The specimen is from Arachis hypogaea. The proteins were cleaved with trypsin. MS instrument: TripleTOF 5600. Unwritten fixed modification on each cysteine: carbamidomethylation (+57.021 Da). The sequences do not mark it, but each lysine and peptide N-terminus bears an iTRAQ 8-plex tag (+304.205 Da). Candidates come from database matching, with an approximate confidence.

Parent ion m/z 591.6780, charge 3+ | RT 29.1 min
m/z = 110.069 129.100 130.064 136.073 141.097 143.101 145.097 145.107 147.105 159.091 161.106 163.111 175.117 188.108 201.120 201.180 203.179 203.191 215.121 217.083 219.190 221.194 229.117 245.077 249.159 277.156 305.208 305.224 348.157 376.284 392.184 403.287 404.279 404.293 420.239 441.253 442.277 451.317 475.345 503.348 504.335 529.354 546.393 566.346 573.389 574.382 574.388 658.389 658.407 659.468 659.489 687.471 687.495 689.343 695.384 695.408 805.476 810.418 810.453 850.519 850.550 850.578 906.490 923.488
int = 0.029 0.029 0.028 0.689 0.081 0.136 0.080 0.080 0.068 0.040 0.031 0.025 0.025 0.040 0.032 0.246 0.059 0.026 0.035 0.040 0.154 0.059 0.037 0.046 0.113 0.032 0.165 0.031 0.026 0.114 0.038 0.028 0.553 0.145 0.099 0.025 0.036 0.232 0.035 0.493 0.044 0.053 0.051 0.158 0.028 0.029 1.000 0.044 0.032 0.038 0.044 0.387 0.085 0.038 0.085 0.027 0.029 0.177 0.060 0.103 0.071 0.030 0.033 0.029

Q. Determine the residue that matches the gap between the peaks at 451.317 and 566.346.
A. A difference of 115.029 is observed; it matches aspartate (D), residue mass 115.027.

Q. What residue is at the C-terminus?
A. Lysine (K)

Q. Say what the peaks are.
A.
m/z 451.317: y1
m/z 566.346: y2
m/z 695.384: y3
m/z 810.418: y4
m/z 923.488: y5
m/z 404.279: b1
m/z 503.348: b2
m/z 574.388: b3
m/z 687.471: b4
m/z 850.519: b5
m/z 376.284: a1
m/z 475.345: a2
m/z 546.393: a3
m/z 217.083: int(DE-CO)
m/z 229.117: int(ID)
m/z 245.077: int(DE)
m/z 249.159: int(IY-CO)
m/z 277.156: int(IY)
m/z 136.073: Imm-Y

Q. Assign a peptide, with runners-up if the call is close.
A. {"VVAIYIDEDK": 0.99}